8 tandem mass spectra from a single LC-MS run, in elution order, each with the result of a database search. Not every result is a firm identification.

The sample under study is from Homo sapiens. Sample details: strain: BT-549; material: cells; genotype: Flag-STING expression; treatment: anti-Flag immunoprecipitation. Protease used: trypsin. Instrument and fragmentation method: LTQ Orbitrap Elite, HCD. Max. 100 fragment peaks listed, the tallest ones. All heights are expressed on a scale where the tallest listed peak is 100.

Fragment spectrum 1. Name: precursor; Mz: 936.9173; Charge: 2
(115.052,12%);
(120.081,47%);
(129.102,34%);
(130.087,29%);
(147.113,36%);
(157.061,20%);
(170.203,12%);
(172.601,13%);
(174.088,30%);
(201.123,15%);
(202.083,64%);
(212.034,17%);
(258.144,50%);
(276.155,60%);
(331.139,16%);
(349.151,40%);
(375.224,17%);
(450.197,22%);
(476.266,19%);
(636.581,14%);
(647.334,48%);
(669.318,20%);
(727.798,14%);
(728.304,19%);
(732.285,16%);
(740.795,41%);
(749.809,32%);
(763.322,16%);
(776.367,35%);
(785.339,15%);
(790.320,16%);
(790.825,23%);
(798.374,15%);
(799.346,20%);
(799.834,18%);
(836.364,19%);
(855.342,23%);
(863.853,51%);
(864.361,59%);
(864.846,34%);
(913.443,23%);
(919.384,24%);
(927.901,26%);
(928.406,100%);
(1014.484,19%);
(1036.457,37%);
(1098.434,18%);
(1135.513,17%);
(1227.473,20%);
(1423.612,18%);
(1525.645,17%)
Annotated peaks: y1 = 147.113, y2 = 276.155, y3 = 375.224, y4 = 476.266, y6 = 647.334, y7 = 798.374, y9 = 1036.457, y12 = 1423.612, y14(2+) = 836.364, b2 = 202.083, b3 = 349.151, b4 = 450.197, b13(2+) = 749.809, b14(2+) = 799.346, b15(2+) = 863.853, y1-18 = 129.102, y1-17 = 130.087, y2-18 = 258.144, b3-18 = 331.139, b13-18(2+) = 740.795, b14-18(2+) = 790.320, b14-17(2+) = 790.825, b15-17(2+) = 855.342, a2 = 174.088, prec-18(2+) = 927.901, prec-17(2+) = 928.406, internal-VT = 201.123, imm(F) = 120.081, b15(2+) isotope = 864.361
Interpretation: NSFTC[+57.0215]QVTHEGNTVEK + a sodium ion in place of a proton (+21.982 Da) (site open)
Confidence: 90%

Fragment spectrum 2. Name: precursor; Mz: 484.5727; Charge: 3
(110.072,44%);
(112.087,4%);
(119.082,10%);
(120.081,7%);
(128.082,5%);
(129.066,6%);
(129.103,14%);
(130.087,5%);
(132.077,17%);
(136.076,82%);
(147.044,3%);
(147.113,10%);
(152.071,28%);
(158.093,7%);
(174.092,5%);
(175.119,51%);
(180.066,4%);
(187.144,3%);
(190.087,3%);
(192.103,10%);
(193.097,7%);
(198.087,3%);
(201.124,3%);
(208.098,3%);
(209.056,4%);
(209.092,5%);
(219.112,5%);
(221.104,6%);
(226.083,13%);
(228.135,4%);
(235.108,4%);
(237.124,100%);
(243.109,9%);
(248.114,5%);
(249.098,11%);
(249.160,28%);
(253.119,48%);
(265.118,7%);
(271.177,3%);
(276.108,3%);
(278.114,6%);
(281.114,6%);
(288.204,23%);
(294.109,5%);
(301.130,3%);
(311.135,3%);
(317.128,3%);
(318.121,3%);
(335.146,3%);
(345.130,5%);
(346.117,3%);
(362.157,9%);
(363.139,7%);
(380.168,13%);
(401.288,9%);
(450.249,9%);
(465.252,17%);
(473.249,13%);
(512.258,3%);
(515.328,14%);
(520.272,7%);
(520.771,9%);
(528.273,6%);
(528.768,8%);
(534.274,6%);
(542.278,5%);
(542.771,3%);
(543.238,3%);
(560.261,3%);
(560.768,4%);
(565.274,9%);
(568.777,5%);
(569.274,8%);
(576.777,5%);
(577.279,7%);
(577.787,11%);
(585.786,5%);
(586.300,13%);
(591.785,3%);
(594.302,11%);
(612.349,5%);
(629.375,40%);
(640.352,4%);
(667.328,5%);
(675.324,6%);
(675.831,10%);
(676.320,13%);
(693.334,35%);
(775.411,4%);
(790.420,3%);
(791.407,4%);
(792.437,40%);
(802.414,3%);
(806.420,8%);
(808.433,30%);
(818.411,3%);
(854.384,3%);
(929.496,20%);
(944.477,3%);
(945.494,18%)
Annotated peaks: y1 = 175.119, y2 = 288.204, y3 = 401.288, y4 = 515.328, y5 = 629.375, y6 = 792.437, y7 = 945.494, y7(2+) = 473.249, y9(2+) = 594.302, y10(2+) = 675.831, b2 = 265.118, y1-17 = 158.093, y2-17 = 271.177, y5-17 = 612.349, y6-17 = 775.411, y8-17(2+) = 528.768, y9-17(2+) = 585.786, a2 = 237.124, internal-NL = 228.135, internal-NQ = 243.109, internal-YN = 278.114, imm(H) = 110.072, imm(R-17) = 112.087, imm(Y) = 136.076
Interpretation: TYNQH[+15.9949]YNNLLR
Confidence: 65%

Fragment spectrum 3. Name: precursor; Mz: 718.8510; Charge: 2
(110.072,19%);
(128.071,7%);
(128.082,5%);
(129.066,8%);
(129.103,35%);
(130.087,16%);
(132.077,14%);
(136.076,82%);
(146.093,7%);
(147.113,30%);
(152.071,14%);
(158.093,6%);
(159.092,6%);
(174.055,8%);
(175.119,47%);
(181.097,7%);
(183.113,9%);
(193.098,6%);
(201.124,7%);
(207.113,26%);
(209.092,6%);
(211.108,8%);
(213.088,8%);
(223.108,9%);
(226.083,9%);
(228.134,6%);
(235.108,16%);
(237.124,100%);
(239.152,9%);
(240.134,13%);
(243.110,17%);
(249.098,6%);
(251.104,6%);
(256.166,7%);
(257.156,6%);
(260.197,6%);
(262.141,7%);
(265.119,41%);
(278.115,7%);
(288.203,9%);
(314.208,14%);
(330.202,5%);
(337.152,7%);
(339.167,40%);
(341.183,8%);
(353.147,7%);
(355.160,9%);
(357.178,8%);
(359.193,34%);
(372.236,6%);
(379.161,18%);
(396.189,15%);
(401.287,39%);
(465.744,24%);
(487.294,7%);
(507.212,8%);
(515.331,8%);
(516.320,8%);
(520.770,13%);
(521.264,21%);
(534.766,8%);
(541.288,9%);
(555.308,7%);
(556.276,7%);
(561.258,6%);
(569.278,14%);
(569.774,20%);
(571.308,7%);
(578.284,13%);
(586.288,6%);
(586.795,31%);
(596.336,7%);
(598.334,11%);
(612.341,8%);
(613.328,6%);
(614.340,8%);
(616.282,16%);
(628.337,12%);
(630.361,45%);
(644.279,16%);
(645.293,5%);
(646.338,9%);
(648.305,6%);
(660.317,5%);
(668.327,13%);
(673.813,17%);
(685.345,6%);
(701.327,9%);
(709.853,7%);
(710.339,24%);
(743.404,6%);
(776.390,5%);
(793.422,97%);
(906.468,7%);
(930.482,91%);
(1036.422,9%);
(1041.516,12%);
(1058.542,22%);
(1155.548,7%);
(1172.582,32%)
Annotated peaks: y1 = 175.119, y2 = 288.203, y3 = 401.287, y4 = 516.320, y5 = 630.361, y6 = 793.422, y7 = 930.482, y7(2+) = 465.744, y8 = 1058.542, y9 = 1172.582, y9(2+) = 586.795, y10(2+) = 668.327, b2 = 265.119, b3 = 379.161, b5 = 644.279, b8 = 1036.422, y1-17 = 158.093, y5-17 = 613.328, y6-17 = 776.390, y8-17 = 1041.516, y8-17(2+) = 521.264, y9-17 = 1155.548, y9-17(2+) = 578.284, a2 = 237.124, a5 = 616.282, prec-17(2+) = 710.339, internal-NQ = 243.110, internal-YN = 278.115, imm(H) = 110.072, imm(Y) = 136.076
Interpretation: TYNQHYNN[+0.9840]LLR
Confidence: 90%
Next best: TYNQHYN[+0.9840]NLLR, 10%
Too few site-determining ions to place the modification firmly.

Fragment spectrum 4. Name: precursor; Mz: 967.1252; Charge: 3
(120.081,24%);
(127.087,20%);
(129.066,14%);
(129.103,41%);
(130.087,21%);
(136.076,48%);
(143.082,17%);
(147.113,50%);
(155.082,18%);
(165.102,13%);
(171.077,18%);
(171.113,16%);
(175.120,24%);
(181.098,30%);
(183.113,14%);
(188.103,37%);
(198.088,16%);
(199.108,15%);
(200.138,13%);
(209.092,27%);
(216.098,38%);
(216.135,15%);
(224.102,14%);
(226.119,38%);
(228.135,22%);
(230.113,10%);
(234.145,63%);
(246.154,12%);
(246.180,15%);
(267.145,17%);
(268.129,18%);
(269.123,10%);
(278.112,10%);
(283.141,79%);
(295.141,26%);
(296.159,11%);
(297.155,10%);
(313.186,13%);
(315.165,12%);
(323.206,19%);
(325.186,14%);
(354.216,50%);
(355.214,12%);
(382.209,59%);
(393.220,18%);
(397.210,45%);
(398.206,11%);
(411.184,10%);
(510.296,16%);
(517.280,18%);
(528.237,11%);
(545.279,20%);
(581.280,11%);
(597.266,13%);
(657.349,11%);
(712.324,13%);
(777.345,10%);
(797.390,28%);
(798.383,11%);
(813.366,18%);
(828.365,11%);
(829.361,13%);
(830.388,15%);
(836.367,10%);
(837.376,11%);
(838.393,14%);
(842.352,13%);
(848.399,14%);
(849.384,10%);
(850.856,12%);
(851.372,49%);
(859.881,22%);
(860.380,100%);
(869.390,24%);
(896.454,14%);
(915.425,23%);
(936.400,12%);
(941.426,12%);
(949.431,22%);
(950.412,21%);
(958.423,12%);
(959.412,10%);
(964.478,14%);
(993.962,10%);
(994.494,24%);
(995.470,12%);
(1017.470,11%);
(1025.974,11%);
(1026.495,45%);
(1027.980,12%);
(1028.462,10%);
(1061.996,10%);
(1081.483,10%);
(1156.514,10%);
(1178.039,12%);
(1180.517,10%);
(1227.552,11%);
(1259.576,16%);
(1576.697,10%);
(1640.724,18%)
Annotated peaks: y1 = 147.113, y2 = 246.180, y3 = 393.220, y5 = 597.266, y7 = 797.390, y8 = 896.454, y18(2+) = 1026.495, y19(2+) = 1061.996, y21(2+) = 1178.039, y22(2+) = 1259.576, b2 = 155.082, b3 = 283.141, b4 = 382.209, b5 = 545.279, b7 = 777.345, b8 = 848.399, y1-18 = 129.103, y1-17 = 130.087, y18-64(2+) = 994.494, y18-18(2+) = 1017.470, b5-17 = 528.237, b8-18 = 830.388, b18-17(2+) = 993.962, a2 = 127.087, a4 = 354.216, a5 = 517.280, internal-SQV-18 = 297.155, internal-SQV = 315.165, internal-PPK = 323.206, internal-PQV = 325.186, imm(Y) = 136.076
Interpretation: GPQVYTMAPPKEEMTQSQVSITCM[+15.9949]VK
Confidence: 90%

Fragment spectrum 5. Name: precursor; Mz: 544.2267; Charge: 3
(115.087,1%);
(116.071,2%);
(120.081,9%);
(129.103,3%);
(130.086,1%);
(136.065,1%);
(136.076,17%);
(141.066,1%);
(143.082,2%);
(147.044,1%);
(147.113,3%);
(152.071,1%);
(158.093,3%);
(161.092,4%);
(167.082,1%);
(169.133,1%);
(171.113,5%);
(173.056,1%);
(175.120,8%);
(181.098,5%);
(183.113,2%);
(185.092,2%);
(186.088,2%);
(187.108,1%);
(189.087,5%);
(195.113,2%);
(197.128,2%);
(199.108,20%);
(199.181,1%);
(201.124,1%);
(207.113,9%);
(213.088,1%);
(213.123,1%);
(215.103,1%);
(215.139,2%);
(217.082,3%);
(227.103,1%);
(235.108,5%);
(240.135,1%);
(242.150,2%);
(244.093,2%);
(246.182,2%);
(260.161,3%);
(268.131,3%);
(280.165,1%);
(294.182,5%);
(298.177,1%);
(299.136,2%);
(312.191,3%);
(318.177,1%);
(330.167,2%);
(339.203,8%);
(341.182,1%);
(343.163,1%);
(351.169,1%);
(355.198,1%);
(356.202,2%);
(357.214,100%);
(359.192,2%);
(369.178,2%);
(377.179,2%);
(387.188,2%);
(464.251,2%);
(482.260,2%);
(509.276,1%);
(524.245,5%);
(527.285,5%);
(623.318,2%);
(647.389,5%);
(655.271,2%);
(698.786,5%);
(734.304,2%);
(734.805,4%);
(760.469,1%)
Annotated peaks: y1 = 175.120, y3 = 377.179, y4 = 524.245, y5 = 623.318, y10(2+) = 655.271, y11(2+) = 698.786, y12(2+) = 734.304, b2 = 235.108, y1-17 = 158.093, a2 = 207.113, imm(F) = 120.081, imm(Y) = 136.076, y12(2+) isotope = 734.805
Interpretation: YASPEMC[+57.0215]FVFSDR, carrying a sodium ion in place of a proton (+21.982 Da) at an undetermined site
Confidence: 75%

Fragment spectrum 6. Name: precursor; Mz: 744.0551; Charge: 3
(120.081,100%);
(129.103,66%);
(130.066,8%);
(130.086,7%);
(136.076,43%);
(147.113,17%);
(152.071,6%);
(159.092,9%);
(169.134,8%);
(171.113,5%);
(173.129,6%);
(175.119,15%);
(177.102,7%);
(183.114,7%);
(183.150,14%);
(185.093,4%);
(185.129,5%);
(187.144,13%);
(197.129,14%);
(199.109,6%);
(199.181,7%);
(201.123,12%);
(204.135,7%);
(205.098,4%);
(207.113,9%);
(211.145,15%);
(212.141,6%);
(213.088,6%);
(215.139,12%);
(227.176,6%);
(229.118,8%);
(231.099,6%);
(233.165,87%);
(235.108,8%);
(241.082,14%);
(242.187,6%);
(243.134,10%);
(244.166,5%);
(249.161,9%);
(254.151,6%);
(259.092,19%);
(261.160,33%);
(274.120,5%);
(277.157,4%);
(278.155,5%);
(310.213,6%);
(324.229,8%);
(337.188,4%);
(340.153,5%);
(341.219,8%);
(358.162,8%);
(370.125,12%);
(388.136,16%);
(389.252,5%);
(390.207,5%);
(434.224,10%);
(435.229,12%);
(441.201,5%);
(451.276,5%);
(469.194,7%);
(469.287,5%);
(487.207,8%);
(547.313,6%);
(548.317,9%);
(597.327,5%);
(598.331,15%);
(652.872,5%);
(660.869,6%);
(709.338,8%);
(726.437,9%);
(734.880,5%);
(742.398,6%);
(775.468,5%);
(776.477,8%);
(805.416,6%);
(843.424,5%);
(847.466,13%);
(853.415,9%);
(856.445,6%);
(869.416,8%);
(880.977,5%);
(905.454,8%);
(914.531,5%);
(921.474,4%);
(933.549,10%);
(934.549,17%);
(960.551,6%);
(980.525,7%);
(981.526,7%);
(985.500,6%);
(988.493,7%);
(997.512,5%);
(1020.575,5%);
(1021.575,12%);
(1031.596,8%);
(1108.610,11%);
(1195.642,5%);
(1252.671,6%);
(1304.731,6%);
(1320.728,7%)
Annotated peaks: y1 = 147.113, y2 = 278.155, y7 = 869.416, y8 = 997.512, y11 = 1320.728, y11(2+) = 660.869, y12(2+) = 742.398, y14(2+) = 856.445, y16(2+) = 985.500, b2 = 261.160, b3 = 390.207, y1-18 = 129.103, y1-17 = 130.086, a2 = 233.165, internal-PLL = 324.229, internal-EEV-18 = 340.153, internal-EEV = 358.162, internal-EEE-18 = 370.125, internal-EEE = 388.136, internal-EEEV = 487.207, imm(F) = 120.081, imm(Y) = 136.076
Interpretation: FLEEEVYPLLKP[+15.9949]YESVMK
Confidence: 35%
Next best: FLEEEVYP[+15.9949]LLKPYESVMK, 25%; FLEEEVYPLLKPYESVM[+15.9949]K, 10%
Too few site-determining ions to place the modification firmly.

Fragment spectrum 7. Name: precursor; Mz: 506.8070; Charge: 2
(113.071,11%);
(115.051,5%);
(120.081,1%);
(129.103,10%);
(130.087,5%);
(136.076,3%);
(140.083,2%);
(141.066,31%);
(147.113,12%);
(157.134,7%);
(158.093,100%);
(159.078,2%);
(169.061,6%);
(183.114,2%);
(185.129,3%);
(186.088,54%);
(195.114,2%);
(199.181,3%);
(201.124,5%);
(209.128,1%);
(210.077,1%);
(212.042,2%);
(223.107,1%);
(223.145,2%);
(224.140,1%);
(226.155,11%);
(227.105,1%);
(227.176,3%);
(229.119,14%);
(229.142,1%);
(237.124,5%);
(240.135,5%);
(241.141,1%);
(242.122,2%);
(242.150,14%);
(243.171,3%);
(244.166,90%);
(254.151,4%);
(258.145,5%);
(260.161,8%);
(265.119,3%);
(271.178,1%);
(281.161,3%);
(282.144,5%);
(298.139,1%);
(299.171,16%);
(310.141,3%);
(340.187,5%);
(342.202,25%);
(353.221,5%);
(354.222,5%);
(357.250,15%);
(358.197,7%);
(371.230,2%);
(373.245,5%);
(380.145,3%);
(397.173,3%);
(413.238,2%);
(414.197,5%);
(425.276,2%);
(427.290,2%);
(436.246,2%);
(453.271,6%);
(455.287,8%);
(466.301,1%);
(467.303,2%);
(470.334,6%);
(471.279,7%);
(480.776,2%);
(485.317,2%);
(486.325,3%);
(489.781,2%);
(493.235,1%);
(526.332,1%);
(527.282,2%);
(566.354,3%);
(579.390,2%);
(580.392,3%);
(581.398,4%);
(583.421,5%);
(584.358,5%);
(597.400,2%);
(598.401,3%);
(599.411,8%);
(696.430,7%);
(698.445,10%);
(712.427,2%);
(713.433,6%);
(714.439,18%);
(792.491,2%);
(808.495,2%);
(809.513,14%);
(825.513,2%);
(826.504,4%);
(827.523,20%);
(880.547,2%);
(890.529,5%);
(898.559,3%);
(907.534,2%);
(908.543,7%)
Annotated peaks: y1 = 147.113, y2 = 260.161, y3 = 373.245, y4 = 486.325, y5 = 599.411, y6 = 714.439, y7 = 827.523, y8 = 898.559, b2 = 186.088, b3 = 299.171, b4 = 414.197, b5 = 527.282, y1-18 = 129.103, y1-17 = 130.087, y2-18 = 242.150, y6-18 = 696.430, y7-18 = 809.513, y8-18 = 880.547, b2-17 = 169.061, b3-18 = 281.161, b3-17 = 282.144, b4-17 = 397.173, a2 = 158.093, a3 = 271.178, internal-AL-28 = 157.134, internal-AL = 185.129, internal-LL-28 = 199.181, internal-LD-28 = 201.124, internal-LL = 227.176, internal-LD = 229.119, internal-LDL = 342.202, internal-ALDL = 413.238, internal-LDLL = 455.287
Interpretation: NALDLLLP[+15.9949]K
Confidence: 35%

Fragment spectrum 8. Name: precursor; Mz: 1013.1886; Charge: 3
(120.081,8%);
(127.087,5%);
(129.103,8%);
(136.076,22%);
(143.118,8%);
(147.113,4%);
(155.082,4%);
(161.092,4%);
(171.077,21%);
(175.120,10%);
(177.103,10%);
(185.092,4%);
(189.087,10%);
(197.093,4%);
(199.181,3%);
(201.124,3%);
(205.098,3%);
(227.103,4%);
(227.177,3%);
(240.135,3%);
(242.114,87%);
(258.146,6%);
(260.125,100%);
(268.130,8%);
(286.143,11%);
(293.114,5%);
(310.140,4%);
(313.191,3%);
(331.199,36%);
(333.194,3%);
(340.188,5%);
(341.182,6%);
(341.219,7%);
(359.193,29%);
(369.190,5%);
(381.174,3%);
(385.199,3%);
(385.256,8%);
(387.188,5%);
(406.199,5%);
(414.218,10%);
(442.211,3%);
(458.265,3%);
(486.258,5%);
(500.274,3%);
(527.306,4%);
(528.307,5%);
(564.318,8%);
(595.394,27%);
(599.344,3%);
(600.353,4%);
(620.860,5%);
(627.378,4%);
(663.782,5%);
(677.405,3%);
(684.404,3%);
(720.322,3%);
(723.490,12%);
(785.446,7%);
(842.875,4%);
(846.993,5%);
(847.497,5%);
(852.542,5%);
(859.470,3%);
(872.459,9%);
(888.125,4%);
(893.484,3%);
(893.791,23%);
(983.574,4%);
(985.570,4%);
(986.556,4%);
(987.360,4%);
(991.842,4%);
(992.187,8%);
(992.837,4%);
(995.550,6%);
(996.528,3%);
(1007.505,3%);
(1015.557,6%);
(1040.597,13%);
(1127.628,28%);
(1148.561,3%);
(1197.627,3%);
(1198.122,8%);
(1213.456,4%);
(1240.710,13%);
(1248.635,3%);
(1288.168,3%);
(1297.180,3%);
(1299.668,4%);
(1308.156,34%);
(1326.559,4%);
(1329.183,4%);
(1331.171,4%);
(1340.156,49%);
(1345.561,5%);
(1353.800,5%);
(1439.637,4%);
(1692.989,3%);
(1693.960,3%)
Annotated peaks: y1 = 175.120, y3 = 385.256, y5 = 595.394, y6 = 723.490, y7 = 852.542, y8 = 983.574, y9 = 1040.597, y10 = 1127.628, y10(2+) = 564.318, y11 = 1240.710, y11(2+) = 620.860, y12 = 1353.800, y12(2+) = 677.405, y15 = 1692.989, y15(2+) = 846.993, b2 = 189.087, b3 = 260.125, b4 = 359.193, b13 = 1345.561, y24-18(2+) = 1331.171, b2-18 = 171.077, b3-18 = 242.114, b4-18 = 341.182, a2 = 161.092, a4 = 331.199, prec-17(3+) = 1007.505, internal-PS = 185.092, internal-LL-28 = 199.181, internal-IS = 201.124, internal-PE = 227.103, internal-LL = 227.177, internal-EK-18 = 240.135, internal-EK = 258.146, internal-PST-18 = 268.130, internal-PST = 286.143, internal-PEL = 340.188, y15(2+) isotope = 847.497
Interpretation: TSAVPSTSTM[+15.9949]SQEPELLISGMEKPLPLR with a sodium ion in place of a proton (+21.982 Da); the site is not settled
Confidence: 85%
Next best: TSAVP[+15.9949]STSTMSQEPELLISGMEKPLPLR, carrying a sodium ion in place of a proton (+21.982 Da) at an undetermined site, 5%
Too few site-determining ions to place the modification firmly.